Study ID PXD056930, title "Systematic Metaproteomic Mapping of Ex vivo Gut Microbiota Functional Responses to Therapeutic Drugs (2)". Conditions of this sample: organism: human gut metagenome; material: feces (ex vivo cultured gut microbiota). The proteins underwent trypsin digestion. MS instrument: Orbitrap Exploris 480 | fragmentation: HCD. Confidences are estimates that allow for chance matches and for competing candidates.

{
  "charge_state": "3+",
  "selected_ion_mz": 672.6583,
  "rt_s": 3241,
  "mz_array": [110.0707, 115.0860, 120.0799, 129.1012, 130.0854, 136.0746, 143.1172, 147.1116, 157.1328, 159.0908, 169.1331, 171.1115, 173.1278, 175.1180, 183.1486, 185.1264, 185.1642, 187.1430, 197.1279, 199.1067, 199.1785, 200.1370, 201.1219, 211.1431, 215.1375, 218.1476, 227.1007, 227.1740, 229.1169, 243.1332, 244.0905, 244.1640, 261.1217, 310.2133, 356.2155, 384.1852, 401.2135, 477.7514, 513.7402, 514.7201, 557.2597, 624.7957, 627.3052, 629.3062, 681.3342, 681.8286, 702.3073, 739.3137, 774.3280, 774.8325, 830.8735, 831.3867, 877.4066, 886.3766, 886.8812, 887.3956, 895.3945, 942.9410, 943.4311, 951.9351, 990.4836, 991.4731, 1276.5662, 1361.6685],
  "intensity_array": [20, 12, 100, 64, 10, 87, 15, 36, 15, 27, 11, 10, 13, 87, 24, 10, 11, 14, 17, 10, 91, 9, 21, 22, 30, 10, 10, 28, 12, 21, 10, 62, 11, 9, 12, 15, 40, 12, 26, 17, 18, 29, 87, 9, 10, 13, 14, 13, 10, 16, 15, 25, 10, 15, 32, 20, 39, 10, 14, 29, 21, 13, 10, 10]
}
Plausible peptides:
  IIELAGYLDSYIPEPER with a calcium ion in place of two protons (+37.947 Da); the site is not settled (highly likely)
What each peak is:
136.0746 → Y immonium
157.1328 → internal LA-CO
175.1180 → y1
183.1486 → internal IP-CO
185.1264 → internal LA
199.1067 → internal PE-CO
199.1785 → a2
211.1431 → internal IP
215.1375 → internal IE-CO
227.1007 → internal PE
227.1740 → b2
243.1332 → internal IE
356.2155 → b3
384.1852 → y3-NH3
401.2135 → y3
627.3052 → y5
774.3280 → y13 2+
774.8325 → y13 2+ isotope
830.8735 → y14 2+
886.8812 → y15-NH3 2+
895.3945 → y15 2+
942.9410 → y16-H2O 2+
943.4311 → y16-NH3 2+
951.9351 → y16 2+
990.4836 → y8
1276.5662 → b11